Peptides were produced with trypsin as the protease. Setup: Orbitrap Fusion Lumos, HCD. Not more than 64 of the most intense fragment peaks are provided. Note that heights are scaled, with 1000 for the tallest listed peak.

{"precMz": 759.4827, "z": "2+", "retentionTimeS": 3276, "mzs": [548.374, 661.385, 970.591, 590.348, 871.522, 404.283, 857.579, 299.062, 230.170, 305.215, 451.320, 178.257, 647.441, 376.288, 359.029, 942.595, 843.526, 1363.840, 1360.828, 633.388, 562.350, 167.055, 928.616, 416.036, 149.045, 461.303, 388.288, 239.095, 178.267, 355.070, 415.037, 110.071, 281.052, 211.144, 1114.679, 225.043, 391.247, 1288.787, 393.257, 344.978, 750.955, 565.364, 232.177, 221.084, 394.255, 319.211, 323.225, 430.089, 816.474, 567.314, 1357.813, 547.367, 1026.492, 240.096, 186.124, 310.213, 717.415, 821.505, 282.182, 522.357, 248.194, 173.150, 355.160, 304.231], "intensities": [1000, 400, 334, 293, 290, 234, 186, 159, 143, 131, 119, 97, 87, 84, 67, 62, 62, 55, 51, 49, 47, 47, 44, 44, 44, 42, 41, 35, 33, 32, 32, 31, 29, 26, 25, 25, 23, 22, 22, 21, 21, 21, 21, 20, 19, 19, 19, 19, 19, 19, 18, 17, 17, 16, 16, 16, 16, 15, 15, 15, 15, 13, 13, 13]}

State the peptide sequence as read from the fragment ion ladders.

A precursor at m/z 759.4827 with charge 2+ means a neutral mass of 1516.951 Da.

y ladder (C-terminus first), start = water + proton (19.018):
y1 451.320: +432.302 = K(+304.21)
y2 548.374: +97.054 = P
y3 647.441: +99.067 = V
y5 857.579: +210.138 = possibly L/I + P (order not shown)
y6 928.616: +71.037 = A
y? 1114.679: +186.063 = possibly W, or A + D, or E + G (order not shown)
Last y ion to whole peptide (MH+): 403.28 = V with the terminal +304.21

b ions: N-terminus first, starting mass one proton (1.007):
b1 404.283: +403.276 = V with the terminal +304.21
b2 461.303: +57.020 = G
b3 590.348: +129.045 = E
b4 661.385: +71.037 = A
b6 871.522: +210.137 = possibly L/I + P (order not shown)
b7 970.591: +99.069 = V
Gap between the last b ion and the whole peptide (MH+, less water): 529.36 = possibly K(+304.21) + P (order not shown)

These singly charged ions give only part of the sequence: (tmtpro)-VGEA[210.137 Da]VPK(tmtpro).

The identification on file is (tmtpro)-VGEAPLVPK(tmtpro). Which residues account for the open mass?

210.137 = PL (calculated 210.137)
Calculated mass 1516.947 Da; observed 1516.951 Da.

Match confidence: very strong, 99%
Explained peaks:
mz,ion
451.320,y1
548.374,y2
647.441,y3
857.579,y5
928.616,y6
1114.679,y8
404.283,b1
461.303,b2
590.348,b3
661.385,b4
871.522,b6
970.591,b7
376.288,a1
562.350,a3
633.388,a4
843.526,a6
942.595,a7
211.144,int. PL
282.182,int. APL
310.213,int. PLV
355.160,int. GEAP
305.215,whole tag